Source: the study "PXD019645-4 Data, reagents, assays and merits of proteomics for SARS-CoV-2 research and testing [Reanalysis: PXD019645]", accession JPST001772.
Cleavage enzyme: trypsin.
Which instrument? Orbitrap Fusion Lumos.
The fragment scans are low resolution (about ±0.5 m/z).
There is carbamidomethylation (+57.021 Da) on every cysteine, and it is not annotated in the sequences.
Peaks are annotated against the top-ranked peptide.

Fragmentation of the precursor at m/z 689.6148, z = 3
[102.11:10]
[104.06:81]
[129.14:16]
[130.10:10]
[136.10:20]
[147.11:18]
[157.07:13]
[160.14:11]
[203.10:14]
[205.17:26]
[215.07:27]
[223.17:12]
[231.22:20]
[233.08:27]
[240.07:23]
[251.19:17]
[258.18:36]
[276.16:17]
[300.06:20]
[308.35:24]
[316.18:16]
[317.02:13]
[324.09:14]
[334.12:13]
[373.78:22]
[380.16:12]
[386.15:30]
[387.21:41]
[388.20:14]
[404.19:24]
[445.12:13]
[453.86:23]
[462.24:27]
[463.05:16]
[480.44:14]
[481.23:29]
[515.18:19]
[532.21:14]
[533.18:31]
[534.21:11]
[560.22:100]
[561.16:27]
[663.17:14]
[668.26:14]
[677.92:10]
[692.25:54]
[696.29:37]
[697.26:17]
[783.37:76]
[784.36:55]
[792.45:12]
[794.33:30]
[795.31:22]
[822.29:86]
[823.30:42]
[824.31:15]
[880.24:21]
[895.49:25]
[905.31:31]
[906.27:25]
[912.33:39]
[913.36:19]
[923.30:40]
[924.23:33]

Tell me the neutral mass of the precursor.
Evaluating 3 × (m/z − 1.00728) gives 2065.823 Da.

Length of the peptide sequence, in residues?
16 residues long.

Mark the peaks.
y1+: 147.11
y2+: 276.16
y3+: 404.19
y4+: 533.18
y5+: 696.29
y6+: 783.37
y7+: 912.33
b4+: 560.22
b6+: 822.29
b7+: 923.30
b7++: 462.24
y3-NH3+: 387.21
y4-H2O+: 515.18
b2-NH3+: 300.06
b7-H2O+: 905.31
a4+: 532.21
imm(M): 104.06
imm(Y): 136.10
y3-NH3+ M+1: 388.20
y4+ M+1: 534.21
b4+ M+1: 561.16
y5+ M+1: 697.26
b6+ M+1: 823.30
y7+ M+1: 913.36

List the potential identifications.
CRNEMMTMTESYEQEK
Estimated probability: 99%
Other contenders: nothing close

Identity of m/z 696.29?
That's y5+ at m/z 696.29, in other words the last 5 residues (YEQEK), charge 1+.

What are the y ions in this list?
y1, y2, y3, y4, y5, y6 and y7.